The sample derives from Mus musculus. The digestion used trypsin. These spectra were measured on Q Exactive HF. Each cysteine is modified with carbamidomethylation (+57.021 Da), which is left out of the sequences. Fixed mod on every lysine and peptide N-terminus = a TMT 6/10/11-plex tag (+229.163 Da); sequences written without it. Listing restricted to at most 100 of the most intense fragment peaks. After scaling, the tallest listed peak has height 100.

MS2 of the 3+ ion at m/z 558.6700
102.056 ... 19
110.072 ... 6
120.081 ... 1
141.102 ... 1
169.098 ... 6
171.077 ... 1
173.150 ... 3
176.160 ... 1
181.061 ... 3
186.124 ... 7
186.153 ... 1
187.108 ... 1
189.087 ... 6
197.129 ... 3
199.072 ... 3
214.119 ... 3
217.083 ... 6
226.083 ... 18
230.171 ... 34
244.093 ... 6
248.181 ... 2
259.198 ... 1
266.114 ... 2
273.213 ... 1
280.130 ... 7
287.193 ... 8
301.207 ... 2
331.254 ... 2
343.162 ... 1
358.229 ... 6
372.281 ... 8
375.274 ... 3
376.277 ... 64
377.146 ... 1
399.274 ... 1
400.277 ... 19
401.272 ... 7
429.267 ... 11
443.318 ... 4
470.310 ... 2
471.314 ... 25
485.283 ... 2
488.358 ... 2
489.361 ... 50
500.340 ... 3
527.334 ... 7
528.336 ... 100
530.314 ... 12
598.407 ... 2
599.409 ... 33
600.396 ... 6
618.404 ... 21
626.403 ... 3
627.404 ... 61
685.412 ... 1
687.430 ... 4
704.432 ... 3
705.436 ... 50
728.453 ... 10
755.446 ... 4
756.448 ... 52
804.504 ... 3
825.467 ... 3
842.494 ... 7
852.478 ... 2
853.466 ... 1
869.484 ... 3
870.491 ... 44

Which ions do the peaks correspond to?
376.277 is y1; 489.361 is y2; 618.404 is y3; 705.436 is y4; 804.504 is y5; 287.193 is b1; 400.277 is b2; 471.314 is b3; 528.336 is b4; 627.404 is b5; 756.448 is b6; 870.491 is b7; 600.396 is y3-H2O; 687.430 is y4-H2O; 852.478 is b7-H2O; 853.466 is b7-NH3; 259.198 is a1; 372.281 is a2; 443.318 is a3; 500.340 is a4; 599.409 is a5; 728.453 is a6; 842.494 is a7; 169.098 is int(VS-H2O); 186.124 is int(NV-CO); 187.108 is int(VS); 189.087 is int(SE-CO); 199.072 is int(SE-H2O); 214.119 is int(NV); 217.083 is int(SE); 226.083 is int(EN-H2O); 244.093 is int(EN); 343.162 is int(VEN); 102.056 is E immonium; 230.171 is cleaved tag

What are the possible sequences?
GLAGVENVSELK 99%

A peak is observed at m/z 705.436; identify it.
m/z 705.436 represents y4, namely the last 4 residues (SELK), charge 1+.